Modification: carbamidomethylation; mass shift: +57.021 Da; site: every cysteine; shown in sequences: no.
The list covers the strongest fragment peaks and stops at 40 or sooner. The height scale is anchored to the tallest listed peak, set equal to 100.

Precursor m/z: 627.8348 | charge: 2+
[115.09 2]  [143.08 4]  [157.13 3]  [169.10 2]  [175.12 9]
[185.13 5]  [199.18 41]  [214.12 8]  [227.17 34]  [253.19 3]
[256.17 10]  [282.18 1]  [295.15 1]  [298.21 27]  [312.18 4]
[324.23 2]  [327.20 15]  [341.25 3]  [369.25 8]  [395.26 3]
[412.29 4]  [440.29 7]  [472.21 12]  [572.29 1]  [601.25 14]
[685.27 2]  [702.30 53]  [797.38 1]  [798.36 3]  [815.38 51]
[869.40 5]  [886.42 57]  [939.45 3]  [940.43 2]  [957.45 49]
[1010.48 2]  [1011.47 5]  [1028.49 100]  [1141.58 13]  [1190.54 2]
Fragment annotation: 175.12 = y1 | 312.18 = y2 | 472.21 = y3 | 601.25 = y4 | 702.30 = y5 | 815.38 = y6 | 886.42 = y7 | 957.45 = y8 | 1028.49 = y9 | 1141.58 = y10 | 227.17 = b2 | 298.21 = b3 | 369.25 = b4 | 440.29 = b5 | 295.15 = y2-NH3 | 685.27 = y5-NH3 | 798.36 = y6-NH3 | 939.45 = y8-H2O | 940.43 = y8-NH3 | 1010.48 = y9-H2O | 1011.47 = y9-NH3 | 199.18 = a2 | 341.25 = a4 | 412.29 = a5 | 115.09 = internal AA-CO | 143.08 = internal AA | 157.13 = internal LA-CO | 185.13 = internal LA | 214.12 = internal AAA | 256.17 = internal LAA | 327.20 = internal LAAA
Best match: ILAAALTECHR (confidence 0.99)
Mods: only the fixed ones
Intensity explained: 96%
Bonds covered: 10 of 10
Measured neutral mass: 1253.655 Da
Order taken from the database: none

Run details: Digestion of the proteins employed trypsin. MS instrument: Orbitrap Fusion Lumos.